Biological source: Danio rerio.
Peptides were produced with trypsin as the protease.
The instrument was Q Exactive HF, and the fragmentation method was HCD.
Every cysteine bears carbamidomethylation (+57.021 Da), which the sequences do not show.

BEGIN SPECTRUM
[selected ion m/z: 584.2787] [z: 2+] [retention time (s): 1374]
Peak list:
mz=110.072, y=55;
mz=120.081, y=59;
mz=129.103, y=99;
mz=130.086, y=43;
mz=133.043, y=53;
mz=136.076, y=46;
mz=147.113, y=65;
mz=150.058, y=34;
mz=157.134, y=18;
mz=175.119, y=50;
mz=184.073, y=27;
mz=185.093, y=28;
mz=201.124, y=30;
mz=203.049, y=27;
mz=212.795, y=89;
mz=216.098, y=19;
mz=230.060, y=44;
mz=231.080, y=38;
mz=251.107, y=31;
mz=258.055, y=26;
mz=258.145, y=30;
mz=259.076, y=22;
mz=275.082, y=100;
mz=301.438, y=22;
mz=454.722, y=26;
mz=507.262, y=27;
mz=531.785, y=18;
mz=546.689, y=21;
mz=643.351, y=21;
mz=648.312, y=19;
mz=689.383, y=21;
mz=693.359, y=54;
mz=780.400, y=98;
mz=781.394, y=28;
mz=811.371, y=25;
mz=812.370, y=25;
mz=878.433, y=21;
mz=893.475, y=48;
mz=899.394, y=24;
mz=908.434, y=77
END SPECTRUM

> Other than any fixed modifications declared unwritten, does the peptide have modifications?
None.

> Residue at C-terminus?
K, that is, lysine.

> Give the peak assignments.
y1-H2O (129.10), y1-NH3 (130.09), a1 (133.04), y1 (147.11), b2-NH3 (258.06), b2 (275.08), y4 (507.26), y6 (693.36), y7 (780.40), y8 (893.48)

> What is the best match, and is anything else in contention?
CNLSSVSCIK
Estimated probability: 0.99

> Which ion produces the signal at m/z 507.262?
The signal at m/z 507.262 corresponds to y4, namely the last 4 residues (SCIK), charge 1+.

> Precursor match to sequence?
Theory gives m/z 584.2785; the error is then +0.4 ppm.

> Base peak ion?
What appears at m/z 275.082 is b2, namely the first 2 residues (CN), charge 1+.